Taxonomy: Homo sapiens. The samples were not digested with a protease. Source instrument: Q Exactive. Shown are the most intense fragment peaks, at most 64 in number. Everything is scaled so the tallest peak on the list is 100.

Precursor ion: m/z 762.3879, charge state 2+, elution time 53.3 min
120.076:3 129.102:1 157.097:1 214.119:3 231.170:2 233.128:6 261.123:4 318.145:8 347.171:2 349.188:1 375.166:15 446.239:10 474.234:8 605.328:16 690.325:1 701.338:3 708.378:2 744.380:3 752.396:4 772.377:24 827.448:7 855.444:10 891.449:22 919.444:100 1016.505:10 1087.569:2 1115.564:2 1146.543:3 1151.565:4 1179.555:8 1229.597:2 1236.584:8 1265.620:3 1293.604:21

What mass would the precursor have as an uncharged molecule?
Using (m/z − 1.00728) × 2, the mass is 1522.761 Da.

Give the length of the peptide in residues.
The peptide is 15 residues long.

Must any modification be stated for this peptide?
Yes; oxidation on M1.

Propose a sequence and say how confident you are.
M[Oxidation]PRAASAAFPYGGVL
Estimated probability: 99%
Not ruled out: nothing close

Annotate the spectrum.
231.170,y(2)
605.328,y(6)
752.396,y(7)
701.338,b(7)
772.377,b(8)
919.444,b(9)
1016.505,b(10)
1179.555,b(11)
1236.584,b(12)
1293.604,b(13)
708.378,b(8)-CH4SO
855.444,b(9)-CH4SO
1115.564,b(11)-CH4SO
1229.597,b(13)-CH4SO
744.380,a(8)
891.449,a(9)
1151.565,a(11)
129.102,internal GV-CO
157.097,internal GV
214.119,internal GGV
233.128,internal PY-CO
261.123,internal PY
318.145,internal PYG
375.166,internal PYGG
474.234,internal PYGGV

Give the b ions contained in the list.
b7, b8, b9, b10, b11, b12 and b13.

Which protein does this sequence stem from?
E3 ubiquitin-protein ligase RFWD3 (RFWD3, Q6PCD5), residues 594 to 608.